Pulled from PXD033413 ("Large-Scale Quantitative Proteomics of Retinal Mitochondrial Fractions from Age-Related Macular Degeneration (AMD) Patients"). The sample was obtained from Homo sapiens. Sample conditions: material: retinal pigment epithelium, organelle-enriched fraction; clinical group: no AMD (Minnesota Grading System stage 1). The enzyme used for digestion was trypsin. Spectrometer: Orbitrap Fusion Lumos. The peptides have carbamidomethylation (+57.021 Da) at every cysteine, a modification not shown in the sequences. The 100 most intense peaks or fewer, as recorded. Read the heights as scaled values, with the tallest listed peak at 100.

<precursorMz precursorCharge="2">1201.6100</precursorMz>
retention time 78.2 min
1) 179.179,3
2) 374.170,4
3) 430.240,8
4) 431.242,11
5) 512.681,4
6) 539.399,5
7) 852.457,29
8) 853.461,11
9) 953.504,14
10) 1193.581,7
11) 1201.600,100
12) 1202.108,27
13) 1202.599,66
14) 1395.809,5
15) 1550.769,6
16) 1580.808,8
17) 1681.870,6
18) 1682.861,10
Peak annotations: y4 at 430.240 | y8 at 852.457 | y9 at 953.504 | y16 at 1681.870 | b4 at 374.170 | b15 at 1550.769 | y8 13C at 853.461 | y16 13C at 1682.861
Sequence: SQSAFSITGEEALKTPPVEAPSR
Chance of being right: 90%
Mods: none
Share of listed intensity explained: 27%
Cleavages seen: 5 of 22
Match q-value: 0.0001
Protein's organism: Homo sapiens
Order taken from the database: S1-A4, F5-I7, T8-K14, P16-E19, A20-R23